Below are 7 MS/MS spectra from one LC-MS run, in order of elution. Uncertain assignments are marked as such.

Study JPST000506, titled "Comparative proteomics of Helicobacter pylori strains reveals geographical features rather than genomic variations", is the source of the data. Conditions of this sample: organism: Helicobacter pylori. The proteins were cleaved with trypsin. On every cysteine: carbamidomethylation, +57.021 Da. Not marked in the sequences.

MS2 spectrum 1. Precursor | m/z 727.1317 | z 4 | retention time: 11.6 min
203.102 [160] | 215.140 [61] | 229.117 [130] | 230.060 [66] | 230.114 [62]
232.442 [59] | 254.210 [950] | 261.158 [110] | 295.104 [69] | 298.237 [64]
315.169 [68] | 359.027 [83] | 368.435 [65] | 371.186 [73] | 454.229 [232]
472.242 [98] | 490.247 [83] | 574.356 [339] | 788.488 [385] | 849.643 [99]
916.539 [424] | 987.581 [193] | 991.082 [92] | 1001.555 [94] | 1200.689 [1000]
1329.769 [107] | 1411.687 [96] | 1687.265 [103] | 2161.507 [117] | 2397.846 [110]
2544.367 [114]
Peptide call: TTTSVIDTTN[Deamidated]GAHNLLNYAQTIVNTLK with an M+1 precursor
Confidence: 40%
Alternative assignments: TTTSVIDTTNGAHN[Deamidated]LLNYAQTIVNTLK with an M+1 precursor 10%; TTTSVIDTTNGAHNLLN[Deamidated]YAQTIVNTLK with an M+1 precursor 5%; TTTSVIDTTNDAQNLLTQAQTIVNTLK with an M+1 precursor 5%
Identified fragments under the best match: 574.356 -> y5; 788.488 -> y7; 916.539 -> y8; 987.581 -> y9; 203.102 -> b2; 490.247 -> b5; 472.242 -> b5-H2O

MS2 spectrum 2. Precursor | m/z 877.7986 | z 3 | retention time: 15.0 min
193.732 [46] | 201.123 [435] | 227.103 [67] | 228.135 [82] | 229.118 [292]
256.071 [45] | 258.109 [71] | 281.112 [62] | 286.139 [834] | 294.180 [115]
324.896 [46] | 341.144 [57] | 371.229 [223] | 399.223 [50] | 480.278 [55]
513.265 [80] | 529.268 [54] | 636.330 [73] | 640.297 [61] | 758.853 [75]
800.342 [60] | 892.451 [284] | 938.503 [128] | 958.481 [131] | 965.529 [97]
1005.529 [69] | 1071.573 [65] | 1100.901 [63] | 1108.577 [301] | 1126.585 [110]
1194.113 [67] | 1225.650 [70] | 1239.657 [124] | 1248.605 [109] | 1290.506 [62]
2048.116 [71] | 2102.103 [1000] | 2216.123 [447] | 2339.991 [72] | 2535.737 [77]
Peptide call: DLGINLEWISKIENLNAALNDFK with an M+1 precursor
Confidence: 90%
Calculated mass: 2629.3752 Da
Cleavages seen: 10 of 22
Stretches of unproven order: D1-L2, L6-E7, W8-I12, E13-N14, N16-A18, L19-D21, F22-K23
Identified fragments: 294.180 -> y2; 636.330 -> y5; 892.451 -> y8; 1005.529 -> y9; 1248.605 -> y11; 938.503 -> y16^2; 229.118 -> b2; 286.139 -> b3; 399.223 -> b4; 513.265 -> b5; 201.123 -> a2; 371.229 -> a4

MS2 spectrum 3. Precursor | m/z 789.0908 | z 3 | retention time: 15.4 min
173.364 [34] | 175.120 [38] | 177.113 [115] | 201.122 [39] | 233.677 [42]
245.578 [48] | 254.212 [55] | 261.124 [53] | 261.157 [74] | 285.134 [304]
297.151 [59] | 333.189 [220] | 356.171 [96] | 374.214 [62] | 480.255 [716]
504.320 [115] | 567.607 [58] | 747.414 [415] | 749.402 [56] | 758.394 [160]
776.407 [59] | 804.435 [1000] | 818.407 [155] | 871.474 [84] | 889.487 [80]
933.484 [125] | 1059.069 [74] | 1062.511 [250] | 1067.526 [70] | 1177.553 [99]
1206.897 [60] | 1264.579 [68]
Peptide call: TPFLLSILLTSDEEGPGIFGTR with an M+2 precursor
Confidence: 90%
Calculated mass: 2362.2420 Da
Cleavages seen: 9 of 21
Organism: Helicobacter pylori
Stretches of unproven order: T1-T10, P16-I18, G20-T21
Identified fragments: 175.120 -> y1; 333.189 -> y3; 480.255 -> y4; 747.414 -> y7; 374.214 -> y7^2; 804.435 -> y8; 933.484 -> y9; 1062.511 -> y10; 1177.553 -> y11; 1264.579 -> y12; 201.122 -> int. LS

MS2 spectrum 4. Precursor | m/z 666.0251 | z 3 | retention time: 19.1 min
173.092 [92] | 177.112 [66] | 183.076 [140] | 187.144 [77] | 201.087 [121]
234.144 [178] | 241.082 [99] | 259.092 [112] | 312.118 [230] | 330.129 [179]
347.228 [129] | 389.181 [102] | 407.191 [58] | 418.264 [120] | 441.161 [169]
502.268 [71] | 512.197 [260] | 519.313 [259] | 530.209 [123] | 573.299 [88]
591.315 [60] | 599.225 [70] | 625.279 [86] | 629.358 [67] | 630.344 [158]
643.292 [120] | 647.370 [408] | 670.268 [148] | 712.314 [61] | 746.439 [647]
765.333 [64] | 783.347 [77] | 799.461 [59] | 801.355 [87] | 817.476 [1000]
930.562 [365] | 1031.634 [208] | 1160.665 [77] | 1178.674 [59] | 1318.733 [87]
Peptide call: EAEEAISAFTLAIETALSK with an M+2 precursor
Confidence: 90%
Calculated mass: 1993.0256 Da
Cleavages seen: 9 of 18
Organism: Helicobacter pylori
Stretches of unproven order: E1-A2, E4-A5, S7-A8, F9-E14, S18-K19
Identified fragments: 234.144 -> y2; 347.228 -> y3; 418.264 -> y4; 519.313 -> y5; 201.087 -> b2; 330.129 -> b3; 530.209 -> b5; 643.292 -> b6; 801.355 -> b8; 630.344 -> y6-H2O; 183.076 -> b2-H2O; 312.118 -> b3-H2O; 441.161 -> b4-H2O; 512.197 -> b5-H2O; 625.279 -> b6-H2O; 712.314 -> b7-H2O; 783.347 -> b8-H2O; 173.092 -> a2; 407.191 -> int. SAFT

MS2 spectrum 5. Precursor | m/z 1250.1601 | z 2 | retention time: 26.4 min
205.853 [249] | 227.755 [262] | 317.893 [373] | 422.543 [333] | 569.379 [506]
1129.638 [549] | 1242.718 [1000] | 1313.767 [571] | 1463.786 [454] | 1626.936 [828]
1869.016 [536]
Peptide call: YAYTELEALEAINEIGFPAIIR with an M+3 precursor
Confidence: 90%
Calculated mass: 2495.2948 Da
Cleavages seen: 6 of 21
Organism: Helicobacter pylori
Stretches of unproven order: Y1-E5, L6-E7, A8-E10, N13-F17, P18-R22
Identified fragments: 569.379 -> y5; 1129.638 -> y10; 1242.718 -> y11; 1313.767 -> y12; 1626.936 -> y15; 1869.016 -> y17

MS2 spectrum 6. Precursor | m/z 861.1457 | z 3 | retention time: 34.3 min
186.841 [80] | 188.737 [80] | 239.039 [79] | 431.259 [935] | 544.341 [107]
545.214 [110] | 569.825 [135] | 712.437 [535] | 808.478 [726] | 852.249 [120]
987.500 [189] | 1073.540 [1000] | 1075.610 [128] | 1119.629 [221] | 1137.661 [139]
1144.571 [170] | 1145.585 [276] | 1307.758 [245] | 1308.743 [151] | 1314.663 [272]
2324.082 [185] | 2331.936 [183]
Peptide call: VHLITM[Oxidation]LIDTIGLASCNPAIGGLGK with an M+1 precursor
Confidence: 90%
Calculated mass: 2579.3815 Da
Cleavages seen: 6 of 24
Organism: Helicobacter pylori
Stretches of unproven order: V1-I11, G12-L13, S15-N17, P18-A19, G21-K25
Identified fragments: 431.259 -> y5; 544.341 -> y6; 712.437 -> y8; 1073.540 -> y11; 1144.571 -> y12; 1314.663 -> y14

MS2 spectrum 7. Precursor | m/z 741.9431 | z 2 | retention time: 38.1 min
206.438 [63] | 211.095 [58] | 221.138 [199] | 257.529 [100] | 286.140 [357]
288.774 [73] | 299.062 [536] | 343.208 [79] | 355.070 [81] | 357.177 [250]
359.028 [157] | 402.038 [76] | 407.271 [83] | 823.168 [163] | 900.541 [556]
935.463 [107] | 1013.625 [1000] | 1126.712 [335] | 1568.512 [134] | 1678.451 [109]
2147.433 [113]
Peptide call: GDLALLE[Methyl]EIVVGLK
Confidence: 20%
Alternative assignments: GDLALLEE[Methyl]IVVGLK 15%
Identified fragments under the best match: 900.541 -> y8; 1013.625 -> y9; 1126.712 -> y10; 286.140 -> b3; 357.177 -> b4